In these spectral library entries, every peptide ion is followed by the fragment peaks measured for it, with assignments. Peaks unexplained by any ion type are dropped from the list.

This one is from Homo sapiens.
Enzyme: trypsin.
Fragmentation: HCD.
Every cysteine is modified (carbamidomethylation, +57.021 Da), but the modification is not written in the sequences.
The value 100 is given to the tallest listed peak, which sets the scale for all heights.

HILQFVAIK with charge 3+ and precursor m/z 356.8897
101.0711 18 imm(Q)
110.0713 33 imm(H)
120.0807 100 imm(F)
129.1020 27 y1-H2O
130.0861 27 y1-NH3
143.1178 4 VA-CO internal
147.1124 75 y1
157.1332 24 AI-CO internal
171.1124 8 VA internal
185.1280 6 AI internal
199.1802 8 IL-CO internal
215.6548 4 y4++
219.1488 8 FV-CO internal
223.1548 28 a2
227.1749 5 IL internal
242.1489 7 LQ internal
242.1860 4 y2-H2O
246.6495 6 b4++
247.1438 9 FV internal
251.1496 43 b2
260.1963 26 y2
318.1803 11 FVA internal
331.2331 65 y3
346.2228 28 b3-H2O
364.2333 28 b3
430.3012 29 y4
464.2951 4 a4
492.2918 38 b4
577.3689 15 y5
611.3624 5 a5
622.3329 11 b5-NH3
639.3593 22 b5
Est. probability: 99%

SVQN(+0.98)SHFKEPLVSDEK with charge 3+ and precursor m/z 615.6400
129.1025 7 y1-H2O
147.1131 3 y1
159.1133 100 a2
187.1082 33 b2
211.1449 2 PL internal
244.0941 2 QN(+0.98) internal
258.1455 23 y2-H2O
276.1564 29 y2
315.1670 2 b3
478.2186 12 y4
512.2738 2 PLVSD internal
577.2842 9 y5
765.8810 11 y13++
787.4270 20 y7
820.9009 4 y14-H2O++
821.3954 23 y14-NH3++
829.9099 10 y14++
916.4653 2 y8
Est. probability: 99%

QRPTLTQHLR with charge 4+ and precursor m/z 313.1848
101.0716 18 a1
110.0718 35 imm(H)
112.0875 13 imm(R-NH3)
175.1192 41 y1
187.1443 13 TL-CO internal
213.1352 23 y3++
215.1398 6 TL internal
230.1139 13 TQ internal
233.1321 17 b4-H2O++
268.1413 79 b2-NH3
268.6503 18 y4-NH3++
285.1680 6 b2
288.2032 54 y2
308.6807 34 prec-H2O++++
308.9303 18 prec-NH3++++
318.6821 9 y5-H2O++
322.5224 12 y8+++
327.6884 57 y5++
365.1932 7 b3-NH3
374.5580 6 y9+++
375.2235 9 y6-H2O++
384.2301 16 y6++
408.2342 6 y3-NH3
425.2621 100 y3
425.7477 7 y7-H2O++
434.7541 7 y7++
466.2419 67 b4-NH3
483.2693 9 b4
536.2960 20 y4-NH3
553.3215 41 y4
579.3262 22 b5-NH3
654.3694 39 y5
680.3730 8 b6-NH3
767.4529 9 y6
808.4332 7 b7-NH3
Est. probability: 99%